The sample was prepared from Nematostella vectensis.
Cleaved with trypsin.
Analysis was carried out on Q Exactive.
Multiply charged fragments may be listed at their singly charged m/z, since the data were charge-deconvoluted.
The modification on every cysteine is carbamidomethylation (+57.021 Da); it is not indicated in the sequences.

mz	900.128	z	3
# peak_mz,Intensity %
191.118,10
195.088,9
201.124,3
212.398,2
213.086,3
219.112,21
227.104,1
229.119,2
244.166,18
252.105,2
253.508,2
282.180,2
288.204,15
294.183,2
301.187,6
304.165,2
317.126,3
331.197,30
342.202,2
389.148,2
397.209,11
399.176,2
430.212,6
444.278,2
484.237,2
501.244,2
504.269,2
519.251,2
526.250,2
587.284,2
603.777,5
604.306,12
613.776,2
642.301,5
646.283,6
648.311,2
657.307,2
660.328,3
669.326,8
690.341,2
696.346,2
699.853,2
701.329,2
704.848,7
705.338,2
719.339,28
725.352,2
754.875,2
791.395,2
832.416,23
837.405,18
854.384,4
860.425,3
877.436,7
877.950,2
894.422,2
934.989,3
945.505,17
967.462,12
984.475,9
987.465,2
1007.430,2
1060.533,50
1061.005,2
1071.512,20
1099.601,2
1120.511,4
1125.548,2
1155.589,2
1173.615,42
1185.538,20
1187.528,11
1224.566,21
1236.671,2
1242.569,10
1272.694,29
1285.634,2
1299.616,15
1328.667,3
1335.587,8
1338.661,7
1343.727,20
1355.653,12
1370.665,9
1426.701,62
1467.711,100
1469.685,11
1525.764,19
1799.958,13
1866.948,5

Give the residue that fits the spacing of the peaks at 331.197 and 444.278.
The separation is 113.081, consistent with leucine or isoleucine (L/I) at residue mass 113.084.

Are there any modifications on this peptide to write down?
No modification to report.

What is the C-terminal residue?
K, that is, lysine.

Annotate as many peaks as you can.
244.17: y2, 331.20: y3, 444.28: y4, 604.31: y5, 719.34: y6, 832.42: y7, 945.51: y8, 1060.53: y9, 1173.62: y10, 1272.69: y11, 1343.73: y12, 195.09: b2, 252.11: b3, 399.18: b4, 642.30: b6, 854.38: b8, 967.46: b9, 484.24: b9^2, 1242.57: b12, 1355.65: b13, 1426.70: b14, 1525.76: b15, 877.44: b17^2, 1866.95: b18, 587.28: y5-NH3, 701.33: y6-H2O, 1155.59: y10-H2O, 1224.57: b12-H2O, 669.33: b13-H2O^2, 704.85: b14-H2O^2, 705.34: b14-NH3^2, 754.88: b15-NH3^2, 201.12: int. IS, 213.09: int. DP, 229.12: int. DI, 342.20: int. LDL, 389.15: int. IDC

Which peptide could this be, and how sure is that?
GHGFKDPDISTSLAVLDLIDCISPK (prob. 0.99)

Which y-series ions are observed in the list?
y2, y3, y4, y5, y6, y7, y8, y9, y10, y11 and y12.

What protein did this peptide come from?
Uncharacterized protein (NEMVEDRAFT_v1g167354, A7S7E1), residues 559 to 583.

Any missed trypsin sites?
Missed cleavages: 1; C-terminal to K5.

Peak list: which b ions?
b2, b3, b4, b6, b8, b9, b12, b13, b14, b15, b17 and b18.